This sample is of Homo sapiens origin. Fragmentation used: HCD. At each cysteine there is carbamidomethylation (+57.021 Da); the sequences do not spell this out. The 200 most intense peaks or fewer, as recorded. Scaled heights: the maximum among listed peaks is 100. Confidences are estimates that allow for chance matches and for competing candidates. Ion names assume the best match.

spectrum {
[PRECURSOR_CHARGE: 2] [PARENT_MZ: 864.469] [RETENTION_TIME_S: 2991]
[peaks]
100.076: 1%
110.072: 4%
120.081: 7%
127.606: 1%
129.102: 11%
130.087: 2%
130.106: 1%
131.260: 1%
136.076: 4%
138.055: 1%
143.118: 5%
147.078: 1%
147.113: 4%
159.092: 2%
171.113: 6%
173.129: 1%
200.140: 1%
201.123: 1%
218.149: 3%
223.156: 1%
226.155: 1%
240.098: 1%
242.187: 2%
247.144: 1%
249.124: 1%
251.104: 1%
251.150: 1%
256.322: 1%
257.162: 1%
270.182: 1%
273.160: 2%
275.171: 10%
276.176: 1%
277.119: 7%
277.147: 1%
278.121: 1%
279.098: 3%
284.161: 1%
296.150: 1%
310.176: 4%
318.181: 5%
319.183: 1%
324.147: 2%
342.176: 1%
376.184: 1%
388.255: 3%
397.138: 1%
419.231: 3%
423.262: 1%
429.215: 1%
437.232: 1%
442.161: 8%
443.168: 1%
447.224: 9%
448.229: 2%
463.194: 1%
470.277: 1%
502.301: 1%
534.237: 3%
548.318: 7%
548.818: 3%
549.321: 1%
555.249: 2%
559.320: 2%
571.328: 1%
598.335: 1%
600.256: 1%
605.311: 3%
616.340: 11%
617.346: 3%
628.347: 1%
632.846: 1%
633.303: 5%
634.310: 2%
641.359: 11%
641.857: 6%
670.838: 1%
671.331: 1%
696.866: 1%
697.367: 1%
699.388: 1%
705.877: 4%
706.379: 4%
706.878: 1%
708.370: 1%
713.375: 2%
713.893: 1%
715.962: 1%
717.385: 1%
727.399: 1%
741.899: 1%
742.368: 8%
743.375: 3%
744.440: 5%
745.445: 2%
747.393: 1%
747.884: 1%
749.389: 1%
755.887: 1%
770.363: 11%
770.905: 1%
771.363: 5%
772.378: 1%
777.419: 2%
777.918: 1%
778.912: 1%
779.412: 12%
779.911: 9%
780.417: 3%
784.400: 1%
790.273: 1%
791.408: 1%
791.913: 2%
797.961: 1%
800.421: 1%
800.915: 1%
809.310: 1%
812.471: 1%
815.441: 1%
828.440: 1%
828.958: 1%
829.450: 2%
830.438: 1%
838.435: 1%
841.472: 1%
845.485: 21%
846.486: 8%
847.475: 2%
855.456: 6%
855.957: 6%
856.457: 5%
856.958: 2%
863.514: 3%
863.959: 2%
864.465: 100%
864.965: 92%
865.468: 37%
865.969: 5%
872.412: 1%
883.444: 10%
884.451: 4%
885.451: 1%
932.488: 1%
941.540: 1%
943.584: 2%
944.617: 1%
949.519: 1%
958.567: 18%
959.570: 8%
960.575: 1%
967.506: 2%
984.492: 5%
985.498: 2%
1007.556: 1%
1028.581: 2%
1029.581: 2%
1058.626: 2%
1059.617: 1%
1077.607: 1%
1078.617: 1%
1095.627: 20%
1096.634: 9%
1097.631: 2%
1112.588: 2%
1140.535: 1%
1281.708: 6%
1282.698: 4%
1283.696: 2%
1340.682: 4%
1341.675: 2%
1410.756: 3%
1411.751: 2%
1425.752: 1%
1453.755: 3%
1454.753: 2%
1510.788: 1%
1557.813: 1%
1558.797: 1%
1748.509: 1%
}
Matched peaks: 147.113 y(1) +K | 218.149 y(2) +A | 275.171 y(3) +G | 388.255 y(4) +I | 502.301 y(5) +N | 559.320 y(6) +G | 616.340 y(7) +G | 744.440 y(8) +K | 845.485 y(9) +T | 958.567 y(10) +I | 1095.627 y(11) +H | 548.318 y(11)++ | 1281.708 y(12) +W | 641.359 y(12)++ | 1410.756 y(13) +E | 705.877 y(13)++ | 1557.813 y(14) +F | 779.412 y(14)++ | 171.113 b(2) +AV | 318.181 b(3) +F | 447.224 b(4) +E | 633.303 b(5) +W | 770.363 b(6) +H | 883.444 b(7) +I | 984.492 b(8) +T | 1112.588 b(9) +K | 1340.682 b(12) +GGN | 670.838 b(12)++ | 1453.755 b(13) +I | 1510.788 b(14) +G | 755.887 b(14)++ | 791.408 b(15)++ +A | 129.102 y(1)-H2O | 130.087 y(1)-NH3 | 200.140 y(2)-H2O | 201.123 y(2)-NH3 | 257.162 y(3)-H2O | 941.540 y(10)-NH3 | 1077.607 y(11)-H2O | 632.846 y(12)-NH3++ | 696.866 y(13)-H2O++ | 770.905 y(14)-NH3++ | 429.215 b(4)-H2O | 605.311 b(11)-NH3++ | 143.118 a(2) | 419.231 a(4) | 742.368 a(6) | 855.456 precursor-H2O++ | 864.465 precursor++ | 223.156 int. HI-CO | 247.144 int. VF | 249.124 int. FE-CO | 251.150 int. HI | 277.119 int. FE | 296.150 int. WH-CO | 324.147 int. WH | 342.176 int. GGNI | 376.184 int. VFE | 437.232 int. WHI | 463.194 int. FEW | 600.256 int. FEWH | 110.072 imm H | 120.081 imm F | 159.092 imm W | 130.106 y(1)-H2O iso1 | 276.176 y(3) iso1 | 278.121 int. FE iso1 | 319.183 b(3) iso1 | 448.229 b(4) iso1 | 548.818 y(11)++ iso1 | 549.321 y(11)++ iso2 | 617.346 y(7) iso1 | 634.310 b(5) iso1 | 641.857 y(12)++ iso1 | 697.367 y(13)-H2O++ iso1 | 706.379 y(13)++ iso1 | 706.878 y(13)++ iso2 | 743.375 a(6) iso1 | 745.445 y(8) iso1 | 771.363 b(6) iso1 | 779.911 y(14)++ iso1 | 780.417 y(14)++ iso2 | 846.486 y(9) iso1 | 855.957 precursor-H2O++ iso1 | 856.457 precursor-H2O++ iso2 | 856.958 precursor-H2O++ iso3 | 864.965 precursor++ iso1 | 865.468 precursor++ iso2 | 865.969 precursor++ iso3 | 884.451 b(7) iso1 | 885.451 b(7) iso2 | 959.570 y(10) iso1 | 960.575 y(10) iso2 | 985.498 b(8) iso1 | 1078.617 y(11)-H2O iso1 | 1096.634 y(11) iso1 | 1097.631 y(11) iso2 | 1341.675 b(12) iso1 | 1411.751 y(13) iso1 | 1454.753 b(13) iso1
Sequences that fit: {"AVFEWHITKGGNIGAK": "near certain, 99%"}
Elemental formula: C80H122N22O21
Share of listed intensity explained: 87%
Backbone bonds with an ion: 14 of 15
Neutral mass: 1726.923 Da
Stretches of unproven order: A1-V2